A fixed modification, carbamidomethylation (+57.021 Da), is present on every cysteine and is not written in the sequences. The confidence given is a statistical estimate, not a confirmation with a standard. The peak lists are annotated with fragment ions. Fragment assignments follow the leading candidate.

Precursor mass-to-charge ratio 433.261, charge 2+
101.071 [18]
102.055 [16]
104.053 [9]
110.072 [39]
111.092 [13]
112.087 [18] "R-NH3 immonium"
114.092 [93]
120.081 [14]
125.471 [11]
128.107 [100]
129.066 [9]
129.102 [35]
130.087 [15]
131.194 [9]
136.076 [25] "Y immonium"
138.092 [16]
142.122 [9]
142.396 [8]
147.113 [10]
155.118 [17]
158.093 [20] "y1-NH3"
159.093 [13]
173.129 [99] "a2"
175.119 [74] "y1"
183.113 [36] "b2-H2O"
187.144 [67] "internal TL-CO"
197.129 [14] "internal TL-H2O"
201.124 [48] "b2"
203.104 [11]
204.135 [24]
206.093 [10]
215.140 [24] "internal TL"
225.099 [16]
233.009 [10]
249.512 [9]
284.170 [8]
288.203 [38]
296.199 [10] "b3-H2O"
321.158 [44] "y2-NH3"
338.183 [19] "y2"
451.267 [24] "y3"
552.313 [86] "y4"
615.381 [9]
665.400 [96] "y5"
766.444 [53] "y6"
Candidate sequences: {"VTLTIYR": "99%"}
Modified residues: none
Molecular formula: C40H68N10O11
Calculated mass: 864.5069 Da
Intensity explained: 56%
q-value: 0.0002
Precursor neutral mass: 864.507 Da
Stretches of unproven order: none

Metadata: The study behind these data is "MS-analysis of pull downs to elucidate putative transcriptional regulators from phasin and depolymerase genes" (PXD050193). Taxon: Cupriavidus necator H16. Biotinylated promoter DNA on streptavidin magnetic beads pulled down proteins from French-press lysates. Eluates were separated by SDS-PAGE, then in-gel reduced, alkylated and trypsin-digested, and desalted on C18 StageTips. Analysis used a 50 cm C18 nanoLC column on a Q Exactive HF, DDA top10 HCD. Sample conditions: strain: Re2058/pCB113 (derived from H16); material: promoter pull-down eluate from crude protein extract; medium: mineral salts medium with canola oil and urea; treatment: promoter DNA pull-down. Proteins were subjected to digestion with trypsin. Instrument used: Q Exactive HF. Peaks come from MaxQuant's processed lists, in which most multiply charged fragments are given as 1+.